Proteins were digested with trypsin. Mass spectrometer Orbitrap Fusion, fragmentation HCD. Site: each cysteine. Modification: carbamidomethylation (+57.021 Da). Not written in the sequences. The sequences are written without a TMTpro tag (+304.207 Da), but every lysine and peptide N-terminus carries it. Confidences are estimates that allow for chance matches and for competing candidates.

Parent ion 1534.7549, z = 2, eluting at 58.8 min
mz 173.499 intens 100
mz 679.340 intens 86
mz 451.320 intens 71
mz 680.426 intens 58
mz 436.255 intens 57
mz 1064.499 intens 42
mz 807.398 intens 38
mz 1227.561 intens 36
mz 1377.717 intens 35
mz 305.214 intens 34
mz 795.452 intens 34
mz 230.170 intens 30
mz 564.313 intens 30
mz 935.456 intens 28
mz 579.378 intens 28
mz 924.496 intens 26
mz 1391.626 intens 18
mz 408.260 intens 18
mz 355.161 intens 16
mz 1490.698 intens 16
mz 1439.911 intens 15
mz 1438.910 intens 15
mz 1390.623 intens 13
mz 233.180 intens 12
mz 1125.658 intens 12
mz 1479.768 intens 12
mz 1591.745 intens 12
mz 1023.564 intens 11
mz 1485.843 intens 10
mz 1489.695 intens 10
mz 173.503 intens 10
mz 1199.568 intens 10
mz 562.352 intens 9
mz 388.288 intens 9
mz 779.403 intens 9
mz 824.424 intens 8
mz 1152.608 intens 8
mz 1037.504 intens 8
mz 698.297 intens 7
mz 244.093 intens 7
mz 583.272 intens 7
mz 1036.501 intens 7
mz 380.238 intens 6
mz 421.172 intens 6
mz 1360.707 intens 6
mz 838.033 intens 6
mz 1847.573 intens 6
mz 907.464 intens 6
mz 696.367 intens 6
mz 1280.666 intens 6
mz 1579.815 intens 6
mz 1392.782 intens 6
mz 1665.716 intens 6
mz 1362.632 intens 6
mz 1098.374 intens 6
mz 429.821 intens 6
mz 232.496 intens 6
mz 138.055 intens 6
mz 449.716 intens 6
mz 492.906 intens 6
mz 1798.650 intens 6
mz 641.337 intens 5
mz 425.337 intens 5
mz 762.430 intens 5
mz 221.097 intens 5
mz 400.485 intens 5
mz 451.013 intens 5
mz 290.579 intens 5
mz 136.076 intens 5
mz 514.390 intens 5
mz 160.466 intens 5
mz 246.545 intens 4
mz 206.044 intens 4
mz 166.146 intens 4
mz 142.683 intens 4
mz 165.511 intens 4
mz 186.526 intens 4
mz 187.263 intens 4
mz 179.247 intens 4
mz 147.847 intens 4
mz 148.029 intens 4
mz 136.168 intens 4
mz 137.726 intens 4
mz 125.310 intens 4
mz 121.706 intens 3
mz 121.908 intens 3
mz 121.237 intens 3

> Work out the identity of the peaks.
451.320 y1 +K, 579.378 y2 +Q, 680.426 y3 +T, 795.452 y4 +D, 924.496 y5 +E, 1023.564 y6 +V, 1152.608 y7 +E, 1280.666 y9 +GA, 1377.717 y10 +P, 1579.815 y12 +TT, 436.255 b1 +M, 564.313 b2 +Q, 679.340 b3 +D, 807.398 b4 +Q, 935.456 b5 +Q, 1064.499 b6 +E, 1227.561 b7 +Y, 1390.623 b8 +Y, 1489.695 b9 +V, 562.352 y2-NH3, 907.464 y5-NH3, 408.260 a1, 779.403 a4, 1036.501 a6, 1199.568 a7, 1362.632 a8, 244.093 internal QD, 355.161 internal PGAE, 421.172 internal QEY, 583.272 internal PGAEVE, 136.076 Y immonium, 305.214 cleaved tag, 1037.504 a6 isotope, 1391.626 b8 isotope, 1490.698 b9 isotope

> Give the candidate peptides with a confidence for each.
MQDQQEYYVTTPGAEVEDTQK (99%)

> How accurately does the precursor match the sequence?
Computed m/z 1534.7543, giving +0.4 ppm error.

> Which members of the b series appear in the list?
b1, b2, b3, b4, b5, b6, b7, b8 and b9.

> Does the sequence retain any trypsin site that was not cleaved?
The peptide contains none.